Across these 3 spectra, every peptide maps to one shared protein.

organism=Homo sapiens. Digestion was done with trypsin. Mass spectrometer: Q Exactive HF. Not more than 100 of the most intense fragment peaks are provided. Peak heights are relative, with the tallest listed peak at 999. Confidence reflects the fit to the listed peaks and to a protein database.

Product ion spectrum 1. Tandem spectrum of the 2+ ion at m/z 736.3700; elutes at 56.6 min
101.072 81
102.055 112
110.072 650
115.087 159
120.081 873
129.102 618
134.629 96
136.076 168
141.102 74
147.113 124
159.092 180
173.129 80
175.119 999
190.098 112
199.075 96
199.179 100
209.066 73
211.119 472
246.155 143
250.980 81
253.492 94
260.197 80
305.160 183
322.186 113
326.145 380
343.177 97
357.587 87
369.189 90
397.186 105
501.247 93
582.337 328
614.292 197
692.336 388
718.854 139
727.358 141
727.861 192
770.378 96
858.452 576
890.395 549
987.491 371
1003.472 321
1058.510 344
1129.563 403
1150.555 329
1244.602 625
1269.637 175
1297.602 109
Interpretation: ARDAAEFELFFR
Chance of being right: 99%
Fragment assignments: 175.119 is y1 | 322.186 is y2 | 582.337 is y4 | 858.452 is y6 | 987.491 is y7 | 1058.510 is y8 | 1129.563 is y9 | 1244.602 is y10 | 343.177 is b3 | 614.292 is b6 | 890.395 is b8 | 1003.472 is b9 | 1150.555 is b10 | 1297.602 is b11 | 305.160 is y2-NH3 | 692.336 is y11-NH3^2 | 211.119 is b2-NH3 | 326.145 is b3-NH3 | 397.186 is b4-NH3 | 727.358 is parent-H2O^2 | 727.861 is parent-NH3^2 | 102.055 is immonium E | 120.081 is immonium F

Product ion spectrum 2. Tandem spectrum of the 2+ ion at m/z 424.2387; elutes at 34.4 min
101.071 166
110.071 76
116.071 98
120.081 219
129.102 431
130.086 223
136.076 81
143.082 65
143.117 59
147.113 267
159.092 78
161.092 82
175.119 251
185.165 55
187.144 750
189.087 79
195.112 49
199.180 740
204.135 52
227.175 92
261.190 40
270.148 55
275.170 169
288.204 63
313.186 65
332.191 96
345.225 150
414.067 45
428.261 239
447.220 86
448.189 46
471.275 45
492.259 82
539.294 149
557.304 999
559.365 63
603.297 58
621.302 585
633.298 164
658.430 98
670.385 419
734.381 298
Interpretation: LLEM(ox)GLR
Chance of being right: 99%
Fragment assignments: 175.119 is y1 | 288.204 is y2 | 345.225 is y3 | 492.259 is y4 | 621.302 is y5 | 734.381 is y6 | 227.175 is b2 | 428.261 is y4-CH4SO | 557.304 is y5-CH4SO | 603.297 is y5-H2O | 670.385 is y6-CH4SO | 199.180 is a2

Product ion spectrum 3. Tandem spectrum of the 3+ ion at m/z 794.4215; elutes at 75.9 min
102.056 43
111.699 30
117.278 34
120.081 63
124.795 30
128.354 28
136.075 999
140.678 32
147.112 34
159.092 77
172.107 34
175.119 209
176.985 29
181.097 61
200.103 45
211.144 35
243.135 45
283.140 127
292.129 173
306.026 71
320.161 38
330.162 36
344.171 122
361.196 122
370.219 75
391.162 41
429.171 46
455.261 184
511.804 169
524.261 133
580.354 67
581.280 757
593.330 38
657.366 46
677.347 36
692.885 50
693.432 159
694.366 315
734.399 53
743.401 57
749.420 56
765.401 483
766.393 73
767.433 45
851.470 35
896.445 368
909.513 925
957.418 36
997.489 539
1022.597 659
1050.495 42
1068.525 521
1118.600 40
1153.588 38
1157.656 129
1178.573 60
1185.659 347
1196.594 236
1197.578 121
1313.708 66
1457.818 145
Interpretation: AAARPLLTDLYQATMALGYWR
Chance of being right: 99%
Fragment assignments: 175.119 is y1 | 361.196 is y2 | 524.261 is y3 | 581.280 is y4 | 694.366 is y5 | 765.401 is y6 | 896.445 is y7 | 997.489 is y8 | 1068.525 is y9 | 1196.594 is y10 | 370.219 is b4 | 580.354 is b6 | 693.432 is b7 | 909.513 is b9 | 455.261 is b9^2 | 1022.597 is b10 | 511.804 is b10^2 | 1185.659 is b11 | 593.330 is b11^2 | 1313.708 is b12 | 657.366 is b12^2 | 692.885 is b13^2 | 743.401 is b14^2 | 344.171 is y2-NH3 | 677.347 is y5-NH3 | 1178.573 is y10-H2O | 734.399 is b14-H2O^2 | 172.107 is internal-QA-CO | 200.103 is internal-QA | 211.144 is internal-PL | 292.129 is internal-YQ | 330.162 is internal-LTD | 136.075 is immonium Y | 159.092 is immonium W

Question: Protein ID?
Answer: Nicotinate phosphoribosyltransferase (NAPRT, Q6XQN6).

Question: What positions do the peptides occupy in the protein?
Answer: AAARPLLTDLYQATMALGYWR (11-31), ARDAAEFELFFR (35-46), LLEMGLR (165-171).

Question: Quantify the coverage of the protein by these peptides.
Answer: Residues covered: 40; residues in the protein: 538; coverage: 7%.